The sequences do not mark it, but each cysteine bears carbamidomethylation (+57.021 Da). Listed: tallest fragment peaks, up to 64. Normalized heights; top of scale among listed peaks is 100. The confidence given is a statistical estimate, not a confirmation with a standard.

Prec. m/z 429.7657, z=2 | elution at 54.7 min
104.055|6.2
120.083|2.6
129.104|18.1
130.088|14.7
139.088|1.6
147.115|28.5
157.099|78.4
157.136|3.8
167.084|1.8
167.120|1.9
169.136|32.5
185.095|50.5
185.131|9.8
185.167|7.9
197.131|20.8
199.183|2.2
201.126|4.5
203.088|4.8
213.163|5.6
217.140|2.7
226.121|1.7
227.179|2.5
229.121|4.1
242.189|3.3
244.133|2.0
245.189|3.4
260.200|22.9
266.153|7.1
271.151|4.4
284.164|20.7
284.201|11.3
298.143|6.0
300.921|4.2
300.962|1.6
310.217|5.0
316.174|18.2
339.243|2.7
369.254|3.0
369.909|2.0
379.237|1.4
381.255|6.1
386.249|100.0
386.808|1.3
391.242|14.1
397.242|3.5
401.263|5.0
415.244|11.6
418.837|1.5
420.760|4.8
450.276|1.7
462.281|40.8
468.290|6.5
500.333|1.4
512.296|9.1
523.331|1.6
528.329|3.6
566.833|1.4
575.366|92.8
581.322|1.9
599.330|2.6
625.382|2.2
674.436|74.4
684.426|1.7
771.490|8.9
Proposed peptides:
  SPVLAMIK 99%
Chemical formula: C39H71N9O10S
Calculated monoisotopic mass: 857.5045 Da
Precursor mass error: +14.4 ppm
Matched intensity: 91%
Backbone bonds with an ion: 7 of 7
Source protein: Aldehyde-alcohol dehydrogenase (adhE, A0AAW9JXB7)
Observed mass: 857.517 Da
Ion assignments: {"147.115": "y1", "260.200": "y2", "391.242": "y3", "462.281": "y4", "575.366": "y5", "674.436": "y6", "771.490": "y7", "386.249": "y7++", "185.095": "b2", "284.164": "b3", "468.290": "b5", "599.330": "b6", "129.104": "y1-H2O", "130.088": "y1-NH3", "242.189": "y2-H2O", "167.084": "b2-H2O", "266.153": "b3-H2O", "379.237": "b4-H2O", "450.276": "b5-H2O", "581.322": "b6-H2O", "157.099": "a2", "420.760": "parent-H2O++", "157.136": "internal LA-CO", "169.136": "internal PV-CO", "185.131": "internal LA", "185.167": "internal VL-CO", "197.131": "internal PV", "203.088": "internal AM", "213.163": "internal VL", "284.201": "internal VLA", "310.217": "internal PVL", "316.174": "internal LAM", "381.255": "internal PVLA", "415.244": "internal VLAM", "512.296": "internal PVLAM", "625.382": "internal PVLAMI", "104.055": "M immonium"}

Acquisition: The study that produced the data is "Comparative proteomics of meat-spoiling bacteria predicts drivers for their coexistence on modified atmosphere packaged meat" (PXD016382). Conditions of this sample: material: bacterial cells; medium: meat simulation medium; time: exponential growth phase. Peptides were generated by digestion with trypsin. Instrument used: Q Exactive HF-X. Fragmentation used: HCD.